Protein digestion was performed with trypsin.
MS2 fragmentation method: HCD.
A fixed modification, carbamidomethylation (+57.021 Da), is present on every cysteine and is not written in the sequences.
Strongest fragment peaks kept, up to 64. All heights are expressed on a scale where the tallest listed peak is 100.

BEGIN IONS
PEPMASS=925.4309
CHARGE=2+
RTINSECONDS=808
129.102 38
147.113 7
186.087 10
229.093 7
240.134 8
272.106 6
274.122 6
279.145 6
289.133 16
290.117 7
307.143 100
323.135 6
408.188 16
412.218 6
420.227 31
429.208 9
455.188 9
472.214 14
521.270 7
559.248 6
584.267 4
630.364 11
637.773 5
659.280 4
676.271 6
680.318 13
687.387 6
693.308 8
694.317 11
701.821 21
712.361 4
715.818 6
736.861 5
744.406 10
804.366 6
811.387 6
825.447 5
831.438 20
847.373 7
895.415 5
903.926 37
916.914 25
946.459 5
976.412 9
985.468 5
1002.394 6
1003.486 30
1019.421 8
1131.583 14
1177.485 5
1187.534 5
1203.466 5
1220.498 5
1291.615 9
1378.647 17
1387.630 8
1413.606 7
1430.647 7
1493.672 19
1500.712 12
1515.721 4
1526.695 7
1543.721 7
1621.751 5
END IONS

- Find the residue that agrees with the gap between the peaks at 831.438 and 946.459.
  A gap of 115.021 fits aspartate (D), residue mass 115.027.

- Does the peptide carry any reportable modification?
  Yes, the following: carbamylation on the N-terminus.

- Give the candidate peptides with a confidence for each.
  1) [Carbamyl]-GQKDSCKGDSGGPLICK [very strong, 99%]

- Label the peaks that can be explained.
  129.102 y1-H2O
147.113 y1
229.093 b2
274.122 int. IC
289.133 y2-H2O
290.117 y2-NH3
307.143 y2
420.227 y3
455.188 b4-NH3
472.214 b4
559.248 b5
630.364 y5
659.280 b13^2
687.387 y6
715.818 b14^2
744.406 y7
811.387 y15^2
831.438 y8
847.373 b7
916.914 precursor-NH3^2
946.459 y9
985.468 y10-H2O
1002.394 b9-NH3
1003.486 y10
1019.421 b9
1131.583 y11
1203.466 b12-NH3
1220.498 b12
1291.615 y12
1378.647 y13
1413.606 b14-NH3
1493.672 y14
1515.721 a15
1526.695 b15-NH3
1543.721 b15

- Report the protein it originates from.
  Granzyme K (GZMK, P49863), residues 205 to 221.

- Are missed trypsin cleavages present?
  2 (after K3 and K7).

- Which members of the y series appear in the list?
  y1, y2, y3, y5, y6, y7, y8, y9, y10, y11, y12, y13, y14 and y15.

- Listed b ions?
  b2, b4, b5, b7, b9, b12, b13, b14 and b15.